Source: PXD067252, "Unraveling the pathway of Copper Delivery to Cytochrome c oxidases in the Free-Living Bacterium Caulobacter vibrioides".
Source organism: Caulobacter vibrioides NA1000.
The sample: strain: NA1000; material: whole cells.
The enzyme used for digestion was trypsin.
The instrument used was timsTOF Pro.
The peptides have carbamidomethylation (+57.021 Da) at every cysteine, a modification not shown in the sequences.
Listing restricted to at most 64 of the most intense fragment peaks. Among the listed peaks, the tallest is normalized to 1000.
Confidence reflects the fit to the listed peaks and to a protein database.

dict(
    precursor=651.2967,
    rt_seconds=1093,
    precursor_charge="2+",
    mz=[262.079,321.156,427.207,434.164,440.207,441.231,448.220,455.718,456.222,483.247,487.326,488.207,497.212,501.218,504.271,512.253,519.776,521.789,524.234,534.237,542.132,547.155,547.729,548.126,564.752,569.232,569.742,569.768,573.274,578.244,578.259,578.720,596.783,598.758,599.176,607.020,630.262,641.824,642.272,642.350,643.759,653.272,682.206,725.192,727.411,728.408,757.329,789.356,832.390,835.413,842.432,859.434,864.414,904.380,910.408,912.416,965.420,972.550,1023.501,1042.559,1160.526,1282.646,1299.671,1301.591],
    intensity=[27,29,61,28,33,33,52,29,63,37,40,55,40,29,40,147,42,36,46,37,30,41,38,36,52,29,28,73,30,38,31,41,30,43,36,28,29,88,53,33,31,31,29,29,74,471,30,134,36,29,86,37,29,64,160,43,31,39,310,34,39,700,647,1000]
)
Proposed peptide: YDLGPGHDHYK
Confidence in the match: probable, 90%
PTMs: none
Calculated mass: 1300.5836 Da
Mass error: -3.7 ppm
Share of listed intensity explained: 32%
Bond coverage: 5 of 10
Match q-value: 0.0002
Source protein: Polysaccharide biosynthesis protein (CCNA_02361, A0A0H3C9M2)
Species: Caulobacter vibrioides
Order taken from the database: P5-Y10
Annotated peaks:
427.207 → y(7)++
455.718 → y(8)++
512.253 → y(9)++
569.232 → b(10)-H2O++
569.768 → y(10)++
578.244 → b(10)++
910.408 → y(8)
1023.501 → y(9)
1301.591 → p